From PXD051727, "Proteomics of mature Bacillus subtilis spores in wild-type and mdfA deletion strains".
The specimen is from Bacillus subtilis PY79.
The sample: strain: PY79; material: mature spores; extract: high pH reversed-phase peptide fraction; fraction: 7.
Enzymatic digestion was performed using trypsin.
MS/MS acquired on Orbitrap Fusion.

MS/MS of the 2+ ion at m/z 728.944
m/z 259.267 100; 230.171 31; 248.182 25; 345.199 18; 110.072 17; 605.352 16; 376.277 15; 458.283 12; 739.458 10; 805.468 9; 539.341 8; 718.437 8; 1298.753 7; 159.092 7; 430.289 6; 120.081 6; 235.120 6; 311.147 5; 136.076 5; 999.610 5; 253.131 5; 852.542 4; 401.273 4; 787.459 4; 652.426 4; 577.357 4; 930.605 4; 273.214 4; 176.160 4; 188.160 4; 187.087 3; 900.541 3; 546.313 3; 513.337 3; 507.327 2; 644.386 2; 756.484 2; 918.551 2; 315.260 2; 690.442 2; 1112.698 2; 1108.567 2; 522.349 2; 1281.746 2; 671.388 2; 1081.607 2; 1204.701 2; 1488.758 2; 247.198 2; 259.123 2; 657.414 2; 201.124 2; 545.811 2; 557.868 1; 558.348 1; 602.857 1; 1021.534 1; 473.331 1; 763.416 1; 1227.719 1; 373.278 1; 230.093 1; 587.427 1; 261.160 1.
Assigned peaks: y1 (376.277), y2 (539.341), y3 (652.426), y4 (739.458), y5 (852.542), y6 (999.610), y7 (1112.698), b1 (345.199), b2 (458.283), b3 (605.352), b4 (718.437), b5 (805.468), b6 (918.551), b5-H2O (787.459), b6-H2O (900.541), a2 (430.289), a3 (577.357), a4 (690.442), F immonium (120.081), Y immonium (136.076), cleaved tag (230.171)
Peptide candidates:
* [TMT6plex]-DIFISLYK[TMT6plex], probability 0.99
Calculated mass: 1455.8743 Da | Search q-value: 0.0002 | Protein match: Putative aspartate aminotransferase YhdR (yhdR, O07587) | Organism: Bacillus subtilis | Observed mass: 1455.873 Da | Order not shown by the fragments: none